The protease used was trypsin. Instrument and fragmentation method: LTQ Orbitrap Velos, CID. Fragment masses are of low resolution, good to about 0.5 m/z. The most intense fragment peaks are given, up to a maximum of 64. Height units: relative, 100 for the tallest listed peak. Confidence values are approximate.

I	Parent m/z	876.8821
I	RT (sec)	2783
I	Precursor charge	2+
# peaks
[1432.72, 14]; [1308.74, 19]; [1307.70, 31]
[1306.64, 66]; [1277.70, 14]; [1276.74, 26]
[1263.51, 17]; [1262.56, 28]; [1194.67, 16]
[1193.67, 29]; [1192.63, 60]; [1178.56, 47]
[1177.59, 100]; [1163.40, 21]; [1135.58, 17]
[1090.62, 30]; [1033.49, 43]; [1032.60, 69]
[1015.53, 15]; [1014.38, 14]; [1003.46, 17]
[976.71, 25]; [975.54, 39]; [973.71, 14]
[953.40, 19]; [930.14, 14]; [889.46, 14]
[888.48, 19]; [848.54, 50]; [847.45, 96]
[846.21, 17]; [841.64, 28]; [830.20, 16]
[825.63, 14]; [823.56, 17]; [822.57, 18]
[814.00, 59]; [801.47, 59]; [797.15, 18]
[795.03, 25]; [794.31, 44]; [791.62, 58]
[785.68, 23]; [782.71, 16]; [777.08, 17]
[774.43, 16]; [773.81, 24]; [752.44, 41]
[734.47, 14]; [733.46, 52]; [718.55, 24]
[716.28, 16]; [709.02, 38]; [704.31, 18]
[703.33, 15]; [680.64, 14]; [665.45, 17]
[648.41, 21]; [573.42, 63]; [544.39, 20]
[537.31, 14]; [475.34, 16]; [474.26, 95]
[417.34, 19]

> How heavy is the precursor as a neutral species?
1751.750 Da, from (m/z − 1.00728) × 2.

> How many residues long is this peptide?
The peptide has 15 residues.

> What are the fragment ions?
* 417.34 = y3
* 474.26 = y4
* 573.42 = y5
* 733.46 = y6
* 847.45 = y7
* 975.54 = y8
* 1032.60 = y9
* 1192.63 = y10
* 1306.64 = y11
* 791.62 = y13 2+
* 1015.53 = y9-NH3
* 703.33 = b6-H2O
* 704.31 = b6-NH3
* 888.48 = b8-H2O
* 1003.46 = b9-NH3
* 1163.40 = b10-NH3
* 1262.56 = b11-NH3
* 1432.72 = b13-NH3
* 475.34 = y4 iso1
* 734.47 = y6 iso1
* 848.54 = y7 iso1
* 976.71 = y8 iso1
* 1033.49 = y9 iso1
* 1193.67 = y10 iso1
* 1263.51 = b11-NH3 iso1
* 1307.70 = y11 iso1

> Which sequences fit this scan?
GNFQNC(cam)GQNC(cam)VGLER
Posterior probability: 99%